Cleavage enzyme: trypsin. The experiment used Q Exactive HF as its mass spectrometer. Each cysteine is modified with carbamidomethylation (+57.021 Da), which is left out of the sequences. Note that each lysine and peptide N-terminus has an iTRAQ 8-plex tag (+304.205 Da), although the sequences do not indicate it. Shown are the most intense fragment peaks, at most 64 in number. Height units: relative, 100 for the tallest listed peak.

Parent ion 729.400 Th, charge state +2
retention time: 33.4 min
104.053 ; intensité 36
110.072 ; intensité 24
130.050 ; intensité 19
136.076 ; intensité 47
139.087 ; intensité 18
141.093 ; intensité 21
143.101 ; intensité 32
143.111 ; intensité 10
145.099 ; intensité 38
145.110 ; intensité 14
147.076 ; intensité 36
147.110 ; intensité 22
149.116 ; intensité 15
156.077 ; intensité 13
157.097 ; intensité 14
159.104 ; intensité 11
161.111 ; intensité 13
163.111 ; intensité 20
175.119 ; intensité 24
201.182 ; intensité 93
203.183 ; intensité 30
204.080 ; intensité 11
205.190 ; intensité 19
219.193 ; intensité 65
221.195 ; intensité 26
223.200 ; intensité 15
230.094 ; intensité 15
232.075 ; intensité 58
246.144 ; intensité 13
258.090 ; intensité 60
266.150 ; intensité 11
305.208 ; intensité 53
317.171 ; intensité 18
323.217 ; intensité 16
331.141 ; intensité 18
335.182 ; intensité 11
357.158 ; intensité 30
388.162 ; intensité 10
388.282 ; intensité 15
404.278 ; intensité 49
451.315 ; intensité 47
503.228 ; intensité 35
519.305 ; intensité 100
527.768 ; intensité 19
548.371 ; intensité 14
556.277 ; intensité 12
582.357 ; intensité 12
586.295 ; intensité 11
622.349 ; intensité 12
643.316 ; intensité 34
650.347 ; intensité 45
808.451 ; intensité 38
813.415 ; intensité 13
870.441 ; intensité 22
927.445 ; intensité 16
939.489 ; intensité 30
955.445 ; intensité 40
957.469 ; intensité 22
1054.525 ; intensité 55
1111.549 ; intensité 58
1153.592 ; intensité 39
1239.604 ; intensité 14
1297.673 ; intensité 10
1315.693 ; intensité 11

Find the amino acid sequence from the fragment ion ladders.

Taking the precursor at m/z 729.400 with its charge of 2+, we get a neutral mass of 1456.785 Da.

y series read C-terminus first; origin at water plus a proton (19.018):
y1 451.315: +432.297 = K(+304.21)
y2 582.357: +131.042 = M
y4 808.451: +226.094 = a gap consistent with E + P
y5 939.489: +131.038 = M
y6 1054.525: +115.036 = D
Going from the last y ion to the whole peptide (MH+): 403.27 = V with the terminal +304.21

From the N-terminus, the b series, with one proton (1.007) as its origin:
b1 404.278: +403.271 = V with the terminal +304.21
b2 519.305: +115.027 = D
b3 650.347: +131.042 = M

Putting the steps together: VDM[226.094]MK. This is not a full sequence.

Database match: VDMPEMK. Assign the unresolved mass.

226.094 Da is PE, whose residues add up to 226.095.
Whole peptide: calculated 1456.788 Da, measured 1456.785.

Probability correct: 0.98
Fragment matches:
| m/z | ion |
|---|---|
| 451.315 | y1 +K |
| 582.357 | y2 +M |
| 808.451 | y4 +PE |
| 939.489 | y5 +M |
| 1054.525 | y6 +D |
| 527.768 | y6++ |
| 404.278 | b1 +V |
| 519.305 | b2 +D |
| 650.347 | b3 +M |
| 622.349 | a3 |
| 104.053 | Imm-M |